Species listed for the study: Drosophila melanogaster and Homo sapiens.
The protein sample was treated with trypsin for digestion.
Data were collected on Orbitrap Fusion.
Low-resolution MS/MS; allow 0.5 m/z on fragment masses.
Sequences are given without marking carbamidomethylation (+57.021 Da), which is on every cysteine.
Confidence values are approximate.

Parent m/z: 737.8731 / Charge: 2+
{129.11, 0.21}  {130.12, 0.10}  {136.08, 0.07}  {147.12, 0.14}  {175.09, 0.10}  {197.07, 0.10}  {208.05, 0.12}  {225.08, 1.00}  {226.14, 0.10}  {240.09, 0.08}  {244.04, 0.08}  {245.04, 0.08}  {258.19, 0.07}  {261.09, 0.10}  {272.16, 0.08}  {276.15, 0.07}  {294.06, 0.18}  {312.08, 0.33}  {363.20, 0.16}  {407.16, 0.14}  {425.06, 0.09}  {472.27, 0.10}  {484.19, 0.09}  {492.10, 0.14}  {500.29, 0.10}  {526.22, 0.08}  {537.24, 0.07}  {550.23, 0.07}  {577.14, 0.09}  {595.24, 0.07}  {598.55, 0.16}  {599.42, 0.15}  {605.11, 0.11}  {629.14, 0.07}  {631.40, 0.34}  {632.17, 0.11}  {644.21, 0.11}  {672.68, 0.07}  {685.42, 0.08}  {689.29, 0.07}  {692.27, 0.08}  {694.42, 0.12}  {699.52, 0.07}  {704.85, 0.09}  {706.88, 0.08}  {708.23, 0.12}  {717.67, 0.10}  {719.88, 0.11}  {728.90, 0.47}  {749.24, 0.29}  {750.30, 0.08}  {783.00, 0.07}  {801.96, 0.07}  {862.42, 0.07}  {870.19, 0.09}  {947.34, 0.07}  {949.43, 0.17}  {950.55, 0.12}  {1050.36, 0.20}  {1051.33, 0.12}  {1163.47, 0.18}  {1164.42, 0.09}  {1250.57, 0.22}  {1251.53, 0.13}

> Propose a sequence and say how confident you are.
#1 SHSLTSIGSIESEK: almost certain

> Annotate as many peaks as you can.
| m/z | ion |
|---|---|
| 129.11 | y1-H2O |
| 147.12 | y1 |
| 197.07 | a2 |
| 225.08 | b2 |
| 258.19 | y2-H2O |
| 276.15 | y2 |
| 294.06 | b3-H2O |
| 312.08 | b3 |
| 363.20 | y3 |
| 407.16 | b4-H2O |
| 425.06 | b4 |
| 492.10 | y4 |
| 526.22 | b5 |
| 595.24 | b6-H2O |
| 605.11 | y5 |
| 685.42 | y13-H2O^2 |
| 692.27 | y6 |
| 694.42 | y13^2 |
| 708.23 | b7-H2O |
| 728.90 | precursor-H2O^2 |
| 749.24 | y7 |
| 750.30 | y7+i |
| 862.42 | y8 |
| 870.19 | b9 |
| 949.43 | y9 |
| 950.55 | y9+i |
| 1050.36 | y10 |
| 1051.33 | y10+i |
| 1163.47 | y11 |
| 1164.42 | y11+i |
| 1250.57 | y12 |
| 1251.53 | y12+i |

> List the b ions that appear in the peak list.
b2, b3, b4, b5 and b9.

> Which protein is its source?
LD24714p (Prp40, Q9VQK5, Drosophila melanogaster), residues 685 to 698.